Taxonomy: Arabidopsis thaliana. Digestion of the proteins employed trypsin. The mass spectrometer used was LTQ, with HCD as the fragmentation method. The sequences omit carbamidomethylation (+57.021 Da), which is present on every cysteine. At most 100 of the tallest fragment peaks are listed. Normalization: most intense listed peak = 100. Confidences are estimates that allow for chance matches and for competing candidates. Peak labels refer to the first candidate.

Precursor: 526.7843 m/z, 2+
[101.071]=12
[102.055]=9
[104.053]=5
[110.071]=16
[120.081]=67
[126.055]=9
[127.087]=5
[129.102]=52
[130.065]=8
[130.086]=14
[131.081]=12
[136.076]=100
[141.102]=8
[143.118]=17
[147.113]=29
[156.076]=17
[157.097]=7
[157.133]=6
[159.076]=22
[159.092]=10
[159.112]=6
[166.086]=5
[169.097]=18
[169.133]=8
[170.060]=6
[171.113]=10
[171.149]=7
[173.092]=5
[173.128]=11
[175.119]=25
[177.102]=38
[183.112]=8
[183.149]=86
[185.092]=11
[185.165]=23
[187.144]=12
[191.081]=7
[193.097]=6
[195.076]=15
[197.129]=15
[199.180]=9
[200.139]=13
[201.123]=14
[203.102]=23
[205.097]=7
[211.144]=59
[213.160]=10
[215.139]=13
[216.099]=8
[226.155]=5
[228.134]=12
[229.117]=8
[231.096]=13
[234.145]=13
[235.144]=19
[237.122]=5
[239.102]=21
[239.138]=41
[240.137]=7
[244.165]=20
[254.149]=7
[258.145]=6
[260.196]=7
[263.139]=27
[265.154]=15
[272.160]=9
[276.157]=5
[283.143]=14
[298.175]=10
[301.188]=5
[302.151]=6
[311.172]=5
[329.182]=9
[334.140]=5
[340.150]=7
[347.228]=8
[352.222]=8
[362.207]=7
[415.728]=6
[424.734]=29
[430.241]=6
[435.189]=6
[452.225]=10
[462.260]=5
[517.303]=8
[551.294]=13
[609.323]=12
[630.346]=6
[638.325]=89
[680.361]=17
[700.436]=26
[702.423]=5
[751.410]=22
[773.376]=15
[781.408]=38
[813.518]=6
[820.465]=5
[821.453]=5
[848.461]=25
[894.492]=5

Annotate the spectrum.
147.113 -> y1 +K | 234.145 -> y2 +S | 347.228 -> y3 +L | 462.260 -> y4 +D | 609.323 -> y5 +F | 680.361 -> y6 +A | 781.408 -> y7 +T | 894.492 -> y8 +I | 159.076 -> b2 +TG | 272.160 -> b3 +I | 129.102 -> y1-H2O | 130.086 -> y1-NH3 | 254.149 -> b3-H2O | 131.081 -> a2 | 244.165 -> a3 | 120.081 -> imm. F

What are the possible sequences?
- TGITAFDLSK (prob. 99%)

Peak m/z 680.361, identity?
The peak at m/z 680.361 comes from y6, that is, the last 6 residues (AFDLSK), charge 1+.

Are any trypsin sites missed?
No site was missed.